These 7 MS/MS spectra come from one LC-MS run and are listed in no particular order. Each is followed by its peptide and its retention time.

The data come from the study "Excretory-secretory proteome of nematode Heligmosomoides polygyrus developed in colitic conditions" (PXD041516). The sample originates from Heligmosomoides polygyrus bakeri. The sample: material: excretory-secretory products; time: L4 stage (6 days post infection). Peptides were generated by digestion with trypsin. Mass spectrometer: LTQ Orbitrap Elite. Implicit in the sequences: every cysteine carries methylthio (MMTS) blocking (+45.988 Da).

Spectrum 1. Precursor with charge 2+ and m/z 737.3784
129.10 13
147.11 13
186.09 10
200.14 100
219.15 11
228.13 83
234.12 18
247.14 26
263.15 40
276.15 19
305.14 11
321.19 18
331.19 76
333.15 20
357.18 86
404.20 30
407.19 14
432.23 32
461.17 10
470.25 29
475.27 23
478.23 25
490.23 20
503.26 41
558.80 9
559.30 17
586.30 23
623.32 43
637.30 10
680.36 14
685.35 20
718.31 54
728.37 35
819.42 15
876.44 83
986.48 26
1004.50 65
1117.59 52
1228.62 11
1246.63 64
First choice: NIELQGSQ[Deamidated]SGKPSK, 0.90
Ion assignments:
mz,ion
200.14,a2
228.13,b2
331.19,y3
357.18,b3
559.30,y11^2+
680.36,y13^2+
728.37,prec-H2O^2+
819.42,y8
876.44,y9
986.48,y10-H2O
1004.50,y10
1117.59,y11
1228.62,y12-H2O
1246.63,y12
Recorded at 38.2 min

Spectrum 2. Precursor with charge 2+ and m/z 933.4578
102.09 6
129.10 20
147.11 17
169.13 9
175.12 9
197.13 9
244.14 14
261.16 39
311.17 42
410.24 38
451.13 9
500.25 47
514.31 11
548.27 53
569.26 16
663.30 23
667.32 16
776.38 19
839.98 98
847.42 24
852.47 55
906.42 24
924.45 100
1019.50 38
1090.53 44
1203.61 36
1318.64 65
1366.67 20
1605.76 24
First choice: RDIDQFMLALDGTENK, 0.99
Ion assignments:
mz,ion
129.10,y1-H2O
147.11,y1
244.14,a2
261.16,y2
500.25,b4
548.27,y5
663.30,y6
776.38,y7
847.42,y8
906.42,b7
924.45,prec-H2O^2+
1019.50,b8
1090.53,b9
1203.61,b10
1318.64,b11
1366.67,y12
1605.76,b14
Recorded at 113.5 min

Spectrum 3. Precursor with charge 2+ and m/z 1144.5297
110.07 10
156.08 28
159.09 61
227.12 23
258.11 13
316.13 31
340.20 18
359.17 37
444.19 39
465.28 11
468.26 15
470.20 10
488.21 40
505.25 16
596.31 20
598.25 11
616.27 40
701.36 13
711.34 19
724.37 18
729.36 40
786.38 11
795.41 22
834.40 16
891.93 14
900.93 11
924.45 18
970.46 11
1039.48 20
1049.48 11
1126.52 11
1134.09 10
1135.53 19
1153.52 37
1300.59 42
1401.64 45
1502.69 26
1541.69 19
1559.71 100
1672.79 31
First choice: TAWEQLGTTFNDEAQQQLAH, 0.99
Ion assignments:
mz,ion
110.07,imm. H
156.08,y1
159.09,imm. W
227.12,y2
316.13,int(WE)
340.20,y3
359.17,b3
444.19,int(WEQ)
468.26,y4
470.20,b4-H2O
488.21,b4
596.31,y5
616.27,b5
701.36,a6
711.34,b6-H2O
724.37,y6
729.36,b6
786.38,b7
795.41,y7
891.93,y16-H2O^2+
900.93,y16^2+
924.45,y8
970.46,b9-H2O
1039.48,y9
1049.48,y18-H2O^2+
1153.52,y10
1300.59,y11
1401.64,y12
1502.69,y13
1541.69,y14-H2O
1559.71,y14
1672.79,y15
Recorded at 118.6 min

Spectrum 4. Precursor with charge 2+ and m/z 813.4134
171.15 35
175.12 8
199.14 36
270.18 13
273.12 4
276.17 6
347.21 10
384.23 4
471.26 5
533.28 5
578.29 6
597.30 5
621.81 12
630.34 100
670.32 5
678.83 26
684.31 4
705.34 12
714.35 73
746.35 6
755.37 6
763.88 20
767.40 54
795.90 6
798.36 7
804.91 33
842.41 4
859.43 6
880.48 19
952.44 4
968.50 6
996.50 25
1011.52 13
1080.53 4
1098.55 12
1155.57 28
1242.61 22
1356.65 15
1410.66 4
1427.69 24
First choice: VVANSGSMIHPWATR, 0.99
Ion assignments:
mz,ion
171.15,a2
175.12,y1
199.14,b2
270.18,b3
273.12,int(ANS)
276.17,y2
347.21,y3
471.26,b5
533.28,y4
578.29,y10^2+
597.30,b7-H2O
621.81,y11^2+
630.34,y5
670.32,y12-NH3^2+
678.83,y12^2+
705.34,y13-H2O^2+
714.35,y13^2+
746.35,b8
755.37,y14-NH3^2+
763.88,y14^2+
767.40,y6
804.91,prec-NH3^2+
842.41,b9-NH3
859.43,b9
880.48,y7
968.50,a10
996.50,b10
1011.52,y8
1098.55,y9
1155.57,y10
1242.61,y11
1356.65,y12
1410.66,y13-NH3
1427.69,y13
Recorded at 82.8 min

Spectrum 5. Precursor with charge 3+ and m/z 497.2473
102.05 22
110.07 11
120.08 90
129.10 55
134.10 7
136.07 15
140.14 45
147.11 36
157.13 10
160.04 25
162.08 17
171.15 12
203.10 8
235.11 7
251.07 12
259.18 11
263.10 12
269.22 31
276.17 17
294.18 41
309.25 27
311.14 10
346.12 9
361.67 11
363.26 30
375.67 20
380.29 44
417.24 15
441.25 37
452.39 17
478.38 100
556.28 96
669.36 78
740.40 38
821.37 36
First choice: FKTEDEALN[Deamidated]FFK, 0.99
Ion assignments:
mz,ion
102.05,imm. E
120.08,imm. F
129.10,y1-H2O
147.11,y1
235.11,int(N[Deamidated]F-CO)
263.10,int(N[Deamidated]F)
276.17,b2
294.18,y2
311.14,b5^2+
346.12,int(TED)
441.25,y3
556.28,y4
669.36,y5
740.40,y6
821.37,b7
Recorded at 107.5 min

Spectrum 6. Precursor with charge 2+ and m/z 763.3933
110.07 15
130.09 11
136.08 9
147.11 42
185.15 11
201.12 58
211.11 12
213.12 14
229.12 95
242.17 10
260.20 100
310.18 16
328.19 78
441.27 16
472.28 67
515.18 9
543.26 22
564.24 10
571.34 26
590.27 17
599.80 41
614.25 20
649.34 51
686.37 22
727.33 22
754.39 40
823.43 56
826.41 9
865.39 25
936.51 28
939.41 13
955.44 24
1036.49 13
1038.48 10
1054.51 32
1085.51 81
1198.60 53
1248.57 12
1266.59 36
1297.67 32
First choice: EVVICIHDVPDIK, 0.99
Ion assignments:
mz,ion
110.07,imm. H
130.09,y1-NH3
147.11,y1
201.12,a2
211.11,b2-H2O
229.12,b2
260.20,y2
310.18,b3-H2O
328.19,b3
441.27,b4
472.28,y4
543.26,y9^2+
590.27,b5
599.80,y10^2+
649.34,y11^2+
686.37,y6
754.39,prec-H2O^2+
823.43,y7
936.51,y8
955.44,b8
1036.49,b9-H2O
1054.51,b9
1085.51,y9
1198.60,y10
1248.57,b11-H2O
1266.59,b11
1297.67,y11
Recorded at 106.2 min

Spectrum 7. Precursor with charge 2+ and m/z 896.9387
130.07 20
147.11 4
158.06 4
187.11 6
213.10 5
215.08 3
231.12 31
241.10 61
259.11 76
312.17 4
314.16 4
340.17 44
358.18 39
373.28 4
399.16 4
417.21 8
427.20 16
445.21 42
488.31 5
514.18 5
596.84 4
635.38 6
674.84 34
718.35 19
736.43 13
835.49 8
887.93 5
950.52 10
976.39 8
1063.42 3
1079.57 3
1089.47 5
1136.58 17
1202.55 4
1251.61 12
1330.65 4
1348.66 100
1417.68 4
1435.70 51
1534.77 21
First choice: [Delta:H(2)C(2)]-MTVSPDGEDVTFDLLK, 0.85
Ion assignments:
mz,ion
130.07,a1
147.11,y1
158.06,b1
187.11,int(VS)
231.12,a2
241.10,b2-H2O
259.11,b2
340.17,b3-H2O
358.18,b3
373.28,y3
427.20,b4-H2O
445.21,b4
488.31,y4
514.18,int(PDGED)
635.38,y5
674.84,y12^2+
718.35,y13^2+
736.43,y6
835.49,y7
887.93,prec-H2O^2+
950.52,y8
1079.57,y9
1136.58,y10
1251.61,y11
1330.65,y12-H2O
1348.66,y12
1417.68,y13-H2O
1435.70,y13
1534.77,y14
Recorded at 134.9 min